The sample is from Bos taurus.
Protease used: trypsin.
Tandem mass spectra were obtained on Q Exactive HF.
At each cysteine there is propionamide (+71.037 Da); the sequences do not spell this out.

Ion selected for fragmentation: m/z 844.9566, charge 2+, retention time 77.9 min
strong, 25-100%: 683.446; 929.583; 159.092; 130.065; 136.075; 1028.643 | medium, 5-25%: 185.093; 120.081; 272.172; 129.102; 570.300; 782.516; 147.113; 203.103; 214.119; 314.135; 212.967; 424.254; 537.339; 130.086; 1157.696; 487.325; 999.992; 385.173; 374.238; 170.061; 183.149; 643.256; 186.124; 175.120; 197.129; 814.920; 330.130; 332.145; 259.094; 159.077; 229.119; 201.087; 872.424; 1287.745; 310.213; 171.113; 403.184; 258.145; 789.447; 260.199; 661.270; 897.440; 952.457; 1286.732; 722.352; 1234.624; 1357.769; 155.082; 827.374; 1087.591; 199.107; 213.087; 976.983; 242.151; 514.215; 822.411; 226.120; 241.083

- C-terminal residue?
  Lysine, symbol K.

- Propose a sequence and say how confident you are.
  - TTEAEEVFVPVLNIK, probability 0.99

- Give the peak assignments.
  120.081 is F immonium, 129.102 is y1-H2O, 130.086 is y1-NH3, 147.113 is y1, 185.093 is b2-H2O, 197.129 is int VP, 201.087 is int EA, 203.103 is b2, 229.119 is int EV, 241.083 is int EE-H2O, 259.094 is int EE, 260.199 is y2, 310.213 is int PVL, 314.135 is b3-H2O, 330.130 is int EAE, 332.145 is b3, 374.238 is y3, 385.173 is b4-H2O, 403.184 is b4, 424.254 is int PVLN, 487.325 is y4, 514.215 is b5-H2O, 537.339 is int PVLNI, 643.256 is b6-H2O, 661.270 is b6, 683.446 is y6, 782.516 is y7, 929.583 is y8, 1028.643 is y9, 1157.696 is y10, 1286.732 is y11, 1287.745 is y11 M+1, 1357.769 is y12

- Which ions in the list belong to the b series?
  b2, b3, b4 and b6.